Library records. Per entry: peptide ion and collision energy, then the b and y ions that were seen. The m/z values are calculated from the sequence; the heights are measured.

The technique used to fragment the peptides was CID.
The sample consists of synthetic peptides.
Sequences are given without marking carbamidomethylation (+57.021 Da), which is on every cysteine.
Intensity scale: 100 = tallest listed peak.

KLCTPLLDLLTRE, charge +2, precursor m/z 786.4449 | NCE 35
242.186 2 b2
304.162 2 y2
357.204 1 b6++
402.217 3 b3
405.209 5 y3
430.248 1 y7++
471.260 1 b8++
503.265 7 b4
518.293 6 y4
535.316 4 y9++
584.344 1 b10++
585.840 2 y10++
600.317 1 b5
631.377 47 y5
634.868 1 b11++
665.855 1 y11++
712.918 17 b12++
713.401 15 b6
722.397 12 y12++
746.404 19 y6
826.486 6 b7
859.488 12 y7
941.512 26 b8
972.572 5 y8
1054.597 3 b9
1069.625 100 y9
1167.681 5 b10
1170.673 29 y10
1268.728 1 b11
1330.703 34 y11
1424.829 1 b12
1443.788 17 y12

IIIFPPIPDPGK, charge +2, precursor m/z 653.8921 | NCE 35
204.134 2 y2
227.175 24 b2
301.187 14 y3
340.259 22 b3
362.205 2 y7++
410.732 24 y8++
416.214 4 y4
484.266 13 y9++
487.328 28 b4
513.267 21 y5
584.381 14 b5
597.350 37 y11++
626.351 84 y6
681.433 1 b6
723.404 21 y7
794.517 17 b7
820.456 100 y8
891.570 5 b8
967.525 24 y9
1006.597 10 b9
1080.609 29 y10
1103.650 2 b10
1160.671 10 b11
1193.693 1 y11

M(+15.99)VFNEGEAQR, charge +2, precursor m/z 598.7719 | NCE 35
175.119 3 y1
247.111 22 b2
280.643 1 y5++
303.178 10 y2
345.164 1 y6++
374.215 31 y3
394.180 34 b3
402.186 1 y7++
475.720 7 y8++
503.257 10 y4
508.222 10 b4
525.254 1 y9++
560.279 60 y5
637.265 30 b5
689.321 27 y6
694.286 3 b6
803.364 64 y7
823.329 10 b7
894.366 4 b8
950.433 100 y8
1022.425 7 b9
1049.501 3 y9

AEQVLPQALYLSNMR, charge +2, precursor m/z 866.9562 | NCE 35
306.159 1 y2
329.146 4 b3
420.202 2 y3
428.214 7 b4
484.255 1 y8++
507.234 7 y4
541.298 21 b5
548.284 1 y9++
596.811 2 y10++
620.318 7 y5
638.351 1 b6
653.353 2 y11++
766.916 4 y13++
783.382 10 y6
831.438 1 y14++
837.446 3 b8
896.466 4 y7
950.531 7 b9
967.503 3 y8
1095.562 2 y9
1113.594 5 b10
1192.614 100 y10
1226.678 6 b11
1305.698 11 y11
1313.710 2 b12
1404.767 2 y12
1427.753 1 b13
1532.825 1 y13
1558.793 1 b14

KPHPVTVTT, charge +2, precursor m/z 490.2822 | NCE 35
221.113 9 y2
226.155 100 b2
280.171 1 b5++
320.182 1 y3
330.695 1 b6++
363.214 8 b3
380.229 2 b7++
426.235 1 y8++
430.753 83 b8++
520.298 2 y5
559.335 4 b5
617.350 10 y6
660.383 3 b6
754.409 94 y7
759.451 20 b7
851.462 1 y8
860.499 12 b8

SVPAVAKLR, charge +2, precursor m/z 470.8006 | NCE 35
175.119 1 y1
187.108 2 b2
244.171 1 y4++
284.160 1 b3
288.203 1 y2
293.705 1 y5++
327.203 1 b7++
329.224 1 y6++
355.198 1 b4
377.750 100 y7++
416.298 1 y3
427.285 1 y8++
454.266 1 b5
487.335 2 y4
525.303 1 b6
586.404 2 y5
653.398 1 b7
657.441 1 y6
754.493 8 y7
766.482 1 b8

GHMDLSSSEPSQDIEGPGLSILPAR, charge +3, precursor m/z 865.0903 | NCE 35
285.192 2 y5++
321.139 1 b6++
326.128 7 b3
343.209 41 y3
364.655 2 b7++
385.250 2 y7++
408.171 8 b8++
441.155 7 b4
456.293 49 y4
462.287 16 y9++
472.693 3 b9++
490.798 20 y10++
521.219 7 b10++
555.319 11 y11++
564.735 6 b11++
569.377 32 y5
628.764 7 b12++
641.271 16 b6
656.409 94 y6
669.375 10 y13++
686.278 18 b13++
728.303 23 b7
733.404 24 y14++
742.820 50 b14++
769.493 43 y7
807.341 48 b15++
825.446 100 y16++
835.852 49 b16++
912.889 13 b18++
923.567 53 y9
933.484 10 y18++
944.378 66 b9
969.431 89 b19++
977.000 13 y19++
980.589 55 y10
1012.947 37 b20++
1020.516 23 y20++
1077.058 9 y21++
1109.631 78 y11
1126.031 90 b22++
1128.463 11 b11
1134.571 9 y22++
1174.557 14 b23++
1200.092 2 y23++
1210.076 10 b24++
1222.715 11 y12
1256.521 12 b12
1268.621 8 y24++
1337.742 5 y13
1371.548 13 b13
1484.632 3 b14
1552.833 1 y15
1613.675 15 b15
1670.696 11 b16
1767.749 2 b17

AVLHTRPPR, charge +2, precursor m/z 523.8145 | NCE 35
171.113 10 b2
175.119 67 y1
263.166 18 y4++
272.172 11 y2
284.197 5 b3
313.690 3 y5++
369.224 81 y3
382.220 51 y6++
388.232 5 b7++
421.256 46 b4
436.759 14 b8++
438.762 51 y7++
626.373 19 y5
678.405 100 b6
763.432 19 y6
775.457 6 b7
872.510 75 b8
876.516 4 y7